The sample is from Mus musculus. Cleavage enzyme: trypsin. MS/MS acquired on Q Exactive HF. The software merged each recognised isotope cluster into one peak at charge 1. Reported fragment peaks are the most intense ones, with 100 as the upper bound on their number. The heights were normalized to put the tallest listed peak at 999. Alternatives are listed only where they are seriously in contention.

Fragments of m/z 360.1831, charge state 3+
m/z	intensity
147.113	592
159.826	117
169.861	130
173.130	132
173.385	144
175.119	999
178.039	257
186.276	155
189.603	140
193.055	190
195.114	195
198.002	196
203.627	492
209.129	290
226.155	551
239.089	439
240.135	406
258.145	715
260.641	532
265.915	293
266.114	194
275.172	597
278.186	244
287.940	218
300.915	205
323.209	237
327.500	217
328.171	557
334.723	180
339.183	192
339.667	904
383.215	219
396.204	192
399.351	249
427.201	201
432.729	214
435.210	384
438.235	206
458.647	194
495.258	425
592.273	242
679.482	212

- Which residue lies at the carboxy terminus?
  Residue: lysine (K).

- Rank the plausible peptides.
  1. KPPM[+15.9949]NGYQK: 0.99

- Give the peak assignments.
  147.113 -> y1, 275.172 -> y2, 438.235 -> y3, 495.258 -> y4, 427.201 -> y7 2+, 226.155 -> b2, 323.209 -> b3, 258.145 -> y2-NH3, 592.273 -> y5-NH3, 209.129 -> b2-NH3

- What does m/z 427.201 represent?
  At m/z 427.201 the ion is y7 2+, which denotes the last 7 residues (PMNGYQK), charge 2+.

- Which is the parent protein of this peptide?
  Nucleolar transcription factor 1 (Ubtf, P25976), residues 569 to 577.

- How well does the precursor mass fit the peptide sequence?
  The error is -0.2 ppm relative to the theoretical m/z of 360.1832.